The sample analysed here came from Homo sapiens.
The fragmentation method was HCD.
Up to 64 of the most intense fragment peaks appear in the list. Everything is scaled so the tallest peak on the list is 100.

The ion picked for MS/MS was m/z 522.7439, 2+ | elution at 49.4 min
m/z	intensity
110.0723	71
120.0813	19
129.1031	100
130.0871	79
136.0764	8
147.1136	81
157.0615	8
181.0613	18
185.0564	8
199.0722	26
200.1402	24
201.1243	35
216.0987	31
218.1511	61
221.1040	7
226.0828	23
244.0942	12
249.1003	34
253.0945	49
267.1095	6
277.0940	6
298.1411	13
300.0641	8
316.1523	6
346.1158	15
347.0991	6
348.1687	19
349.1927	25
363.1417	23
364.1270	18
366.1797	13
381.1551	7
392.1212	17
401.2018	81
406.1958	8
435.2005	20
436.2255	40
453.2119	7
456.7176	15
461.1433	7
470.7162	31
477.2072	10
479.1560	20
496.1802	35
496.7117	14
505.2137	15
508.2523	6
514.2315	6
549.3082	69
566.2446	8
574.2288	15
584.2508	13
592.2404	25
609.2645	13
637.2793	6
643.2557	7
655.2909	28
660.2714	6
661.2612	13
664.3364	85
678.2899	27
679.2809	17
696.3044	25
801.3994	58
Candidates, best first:
1) NEHDLSMAK: 0.99
Modified residues: none
Monoisotopic mass: 1043.4706 Da
Intensity explained: 76%
Bonds covered: 7 of 8
Protein match: DCC-interacting protein 13-beta (APPL2, Q8NEU8)
Neutral mass: 1043.473 Da
Order not fixed by the main ion series: N1-E2
Peak labels:
110.0723	71	imm. H
120.0813	19	unassigned
129.1031	100	y1-H2O
130.0871	79	y1-NH3
136.0764	8	unassigned
147.1136	81	y1
157.0615	8	unassigned
181.0613	18	unassigned
185.0564	8	unassigned
199.0722	26	unassigned
200.1402	24	y2-H2O
201.1243	35	y2-NH3
216.0987	31	a2
218.1511	61	y2
221.1040	7	unassigned
226.0828	23	b2-H2O
244.0942	12	b2
249.1003	34	int(EH-H2O)
253.0945	49	int(HD)
267.1095	6	int(EH)
277.0940	6	unassigned
298.1411	13	int(DLS-H2O)
300.0641	8	unassigned
316.1523	6	int(DLS)
346.1158	15	unassigned
347.0991	6	unassigned
348.1687	19	unassigned
349.1927	25	y3
363.1417	23	b3-H2O
364.1270	18	b3-NH3
366.1797	13	int(HDL)
381.1551	7	b3
392.1212	17	unassigned
401.2018	81	y7^2
406.1958	8	unassigned
435.2005	20	unassigned
436.2255	40	y4
453.2119	7	int(HDLS)
456.7176	15	y8-H2O^2
461.1433	7	unassigned
470.7162	31	unassigned
477.2072	10	unassigned
479.1560	20	b4-NH3
496.1802	35	b4
496.7117	14	unassigned
505.2137	15	unassigned
508.2523	6	unassigned
514.2315	6	prec-NH3^2
549.3082	69	y5
566.2446	8	unassigned
574.2288	15	unassigned
584.2508	13	unassigned
592.2404	25	b5-NH3
609.2645	13	b5
637.2793	6	unassigned
643.2557	7	unassigned
655.2909	28	unassigned
660.2714	6	unassigned
661.2612	13	unassigned
664.3364	85	y6
678.2899	27	b6-H2O
679.2809	17	unassigned
696.3044	25	b6
801.3994	58	y7